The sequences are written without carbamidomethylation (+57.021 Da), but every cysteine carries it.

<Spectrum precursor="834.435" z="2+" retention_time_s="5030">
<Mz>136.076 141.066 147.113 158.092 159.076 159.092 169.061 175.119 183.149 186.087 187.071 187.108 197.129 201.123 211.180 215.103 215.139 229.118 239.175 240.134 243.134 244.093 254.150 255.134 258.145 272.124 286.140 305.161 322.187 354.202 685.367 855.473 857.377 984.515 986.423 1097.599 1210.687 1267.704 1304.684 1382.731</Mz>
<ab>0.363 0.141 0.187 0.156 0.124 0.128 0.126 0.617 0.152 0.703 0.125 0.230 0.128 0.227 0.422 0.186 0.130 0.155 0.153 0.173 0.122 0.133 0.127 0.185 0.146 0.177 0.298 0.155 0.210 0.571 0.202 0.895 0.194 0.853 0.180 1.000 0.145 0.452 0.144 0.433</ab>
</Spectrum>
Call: AN[Deamidated]VDGLLEGLTYVFR
Match confidence: almost certain
PTMs: deamidation on N2; Elemental formula: C76H118N18O24; Calculated mass: 1666.8566 Da; Intensity explained: 65%; Bonds covered: 10 of 14; Precursor neutral mass: 1666.855 Da
Fragment ions: 175.119 (y1) | 322.187 (y2) | 685.367 (y5) | 855.473 (y7) | 984.515 (y8) | 1097.599 (y9) | 1210.687 (y10) | 1267.704 (y11) | 1382.731 (y12) | 187.071 (b2) | 286.140 (b3) | 158.092 (y1-17) | 305.161 (y2-17) | 169.061 (b2-18) | 159.076 (a2) | 258.145 (a3) | 187.108 (internal-N[Deamidated]V-28) | 197.129 (internal-LT-18) | 215.103 (internal-N[Deamidated]V) | 215.139 (internal-LT) | 243.134 (internal-LE) | 272.124 (internal-VDG) | 136.076 (Imm-Y)

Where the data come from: The specimen is from Homo sapiens. Conditions of this sample: clinical group: histologically normal; time: fetal; material: heart; extract: SDS-PAGE gel protein fractionation; method: gel fractionation, LTQ Orbitrap Velos; fraction: 04. The proteins had been digested by trypsin. Fragment ions were generated by HCD.